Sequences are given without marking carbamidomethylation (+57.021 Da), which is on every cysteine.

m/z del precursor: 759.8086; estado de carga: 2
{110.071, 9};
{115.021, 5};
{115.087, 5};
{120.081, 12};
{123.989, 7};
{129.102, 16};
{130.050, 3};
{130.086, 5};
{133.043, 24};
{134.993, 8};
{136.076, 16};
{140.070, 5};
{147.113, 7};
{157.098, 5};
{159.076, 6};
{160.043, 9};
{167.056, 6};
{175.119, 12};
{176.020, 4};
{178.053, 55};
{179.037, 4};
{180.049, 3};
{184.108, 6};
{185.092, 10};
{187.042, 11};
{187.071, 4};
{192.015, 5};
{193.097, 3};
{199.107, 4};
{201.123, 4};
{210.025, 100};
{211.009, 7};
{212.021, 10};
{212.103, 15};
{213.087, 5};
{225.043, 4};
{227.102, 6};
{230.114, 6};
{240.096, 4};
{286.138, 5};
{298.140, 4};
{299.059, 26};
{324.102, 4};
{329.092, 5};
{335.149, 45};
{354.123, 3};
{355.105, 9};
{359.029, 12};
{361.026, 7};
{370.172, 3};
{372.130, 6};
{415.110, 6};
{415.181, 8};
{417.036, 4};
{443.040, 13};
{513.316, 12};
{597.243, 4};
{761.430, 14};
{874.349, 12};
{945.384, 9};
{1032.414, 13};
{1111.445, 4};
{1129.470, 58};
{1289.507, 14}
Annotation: 175.119 y1, 335.149 y2, 597.243 y4, 874.349 y6, 945.384 y7, 1032.414 y8, 1129.470 y9, 1289.507 y10, 230.114 b2, 1111.445 y9-H2O, 212.103 b2-H2O, 213.087 b2-NH3, 372.130 b3-H2O, 370.172 int(PSAN), 120.081 immonium F, 133.043 immonium C(cam), 136.076 immonium Y
Assignment: QTCPSANYFDCR (0.99)
Chemical formula: C62H91N19O22S2; Mass error: -0.1 ppm; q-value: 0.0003; Protein: Proteasome subunit alpha type-1 (PSMA1, P25786); Residues: 146-157; Species: Homo sapiens; Neutral mass: 1517.603 Da; Cleavage: one end was not made by the enzyme; Stretches of unproven order: Q1-T2, N7-Y8, F9-D10

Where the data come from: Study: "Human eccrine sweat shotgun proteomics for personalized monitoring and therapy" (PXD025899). Organism(s): Homo sapiens. The sample: material: eccrine sweat; clinical group: healthy. Proteins were subjected to digestion with trypsin. The instrument was Q Exactive Plus. These are deconvoluted peaks, so an ion of higher charge, the precursor included, can appear at its 1+ m/z.